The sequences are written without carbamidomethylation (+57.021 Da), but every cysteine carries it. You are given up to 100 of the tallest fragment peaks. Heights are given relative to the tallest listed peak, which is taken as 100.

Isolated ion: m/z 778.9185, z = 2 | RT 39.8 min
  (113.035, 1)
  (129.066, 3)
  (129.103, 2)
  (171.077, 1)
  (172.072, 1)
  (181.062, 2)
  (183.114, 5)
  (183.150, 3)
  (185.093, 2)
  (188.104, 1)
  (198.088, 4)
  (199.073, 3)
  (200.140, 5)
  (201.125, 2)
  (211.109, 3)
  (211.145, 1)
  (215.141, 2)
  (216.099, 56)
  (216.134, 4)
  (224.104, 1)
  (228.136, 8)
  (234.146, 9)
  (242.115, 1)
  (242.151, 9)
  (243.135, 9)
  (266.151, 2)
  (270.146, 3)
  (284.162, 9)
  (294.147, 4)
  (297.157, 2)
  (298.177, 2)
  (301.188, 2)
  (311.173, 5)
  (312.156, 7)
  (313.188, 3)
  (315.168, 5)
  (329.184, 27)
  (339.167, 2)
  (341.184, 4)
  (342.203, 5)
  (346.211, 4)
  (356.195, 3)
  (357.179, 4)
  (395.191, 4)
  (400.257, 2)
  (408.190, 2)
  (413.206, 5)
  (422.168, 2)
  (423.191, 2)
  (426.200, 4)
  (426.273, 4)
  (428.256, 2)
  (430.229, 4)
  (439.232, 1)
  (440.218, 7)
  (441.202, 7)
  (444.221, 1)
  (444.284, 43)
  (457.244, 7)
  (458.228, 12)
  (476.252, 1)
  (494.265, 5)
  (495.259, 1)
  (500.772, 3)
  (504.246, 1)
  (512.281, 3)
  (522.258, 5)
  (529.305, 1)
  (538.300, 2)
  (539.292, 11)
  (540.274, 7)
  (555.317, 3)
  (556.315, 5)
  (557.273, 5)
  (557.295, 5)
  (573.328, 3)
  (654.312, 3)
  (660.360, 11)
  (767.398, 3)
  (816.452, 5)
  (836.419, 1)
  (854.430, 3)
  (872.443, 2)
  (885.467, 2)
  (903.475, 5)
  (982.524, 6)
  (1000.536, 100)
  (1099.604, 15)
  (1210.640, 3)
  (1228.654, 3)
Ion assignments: [(234.146, "y2 +SK"), (444.284, "y4 +PI"), (573.328, "y5 +E"), (660.360, "y6 +S"), (816.452, "y8 +GV"), (903.475, "y9 +S"), (1000.536, "y10 +P"), (500.772, "y10++"), (1099.604, "y11 +V"), (1228.654, "y12 +Q(+0.98)"), (216.099, "b2 +TN"), (329.184, "b3 +L"), (458.228, "b4 +Q(+0.98)"), (557.295, "b5 +V"), (129.103, "y1-H2O"), (216.134, "y2-H2O"), (426.273, "y4-H2O"), (555.317, "y5-H2O"), (885.467, "y9-H2O"), (982.524, "y10-H2O"), (1210.640, "y12-H2O"), (198.088, "b2-H2O"), (199.073, "b2-NH3"), (311.173, "b3-H2O"), (312.156, "b3-NH3"), (440.218, "b4-H2O"), (441.202, "b4-NH3"), (540.274, "b5-NH3"), (188.104, "a2"), (301.188, "a3"), (430.229, "a4"), (529.305, "a5"), (183.114, "IS-H2O internal"), (183.150, "PI-CO internal"), (185.093, "PS internal"), (200.140, "NL-CO internal"), (201.125, "IS internal"), (211.145, "PI internal"), (215.141, "LQ(+0.98)-CO internal"), (224.104, "PSG-H2O internal"), (228.136, "NL internal"), (242.115, "PSG internal"), (243.135, "LQ(+0.98) internal"), (266.151, "VPS-H2O internal"), (284.162, "VPS internal"), (298.177, "PIS internal"), (341.184, "VPSG internal"), (342.203, "LQ(+0.98)V internal"), (357.179, "NLQ(+0.98) internal"), (413.206, "Q(+0.98)VPS internal")]
Candidates, best first: {"TNLQ(+0.98)VPSGVSEPISK": "highly likely", "TNLQVPSGVSEPISK with an M+1 precursor": "less likely"}
Either deamidation, or the instrument picked a heavier isotope.
Source protein: Synaptotagmin-16 (SYT16, Q17RD7)
Protein positions: 336-350

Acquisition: The specimen is from Homo sapiens. The digesting enzyme was trypsin. Ions fragmented via HCD.